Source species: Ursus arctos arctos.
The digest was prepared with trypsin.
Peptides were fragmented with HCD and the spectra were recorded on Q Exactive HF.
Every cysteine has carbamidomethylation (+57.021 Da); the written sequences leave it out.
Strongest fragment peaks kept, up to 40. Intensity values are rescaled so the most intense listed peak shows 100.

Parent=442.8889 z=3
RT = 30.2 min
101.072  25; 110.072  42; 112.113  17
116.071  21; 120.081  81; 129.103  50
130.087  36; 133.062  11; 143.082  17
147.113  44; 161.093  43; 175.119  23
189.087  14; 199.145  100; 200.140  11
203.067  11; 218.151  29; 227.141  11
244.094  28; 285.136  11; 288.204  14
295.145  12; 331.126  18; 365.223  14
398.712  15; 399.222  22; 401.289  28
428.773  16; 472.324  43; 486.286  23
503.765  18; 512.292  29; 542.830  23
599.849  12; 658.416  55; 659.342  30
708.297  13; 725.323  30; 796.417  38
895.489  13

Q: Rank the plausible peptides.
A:
- TSDQVHFFFAK (confidence 0.99)

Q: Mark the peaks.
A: 101.072 [imm. Q], 110.072 [imm. H], 120.081 [imm. F], 129.103 [y1-H2O], 130.087 [y1-NH3], 147.113 [y1], 161.093 [a2], 189.087 [b2], 200.140 [y2-H2O], 203.067 [internal SD], 218.151 [y2], 244.094 [internal DQ], 285.136 [internal HF], 295.145 [internal FF], 331.126 [internal SDQ], 365.223 [y3], 398.712 [y6^2], 503.765 [y8-NH3^2], 512.292 [y4], 796.417 [y6], 895.489 [y7]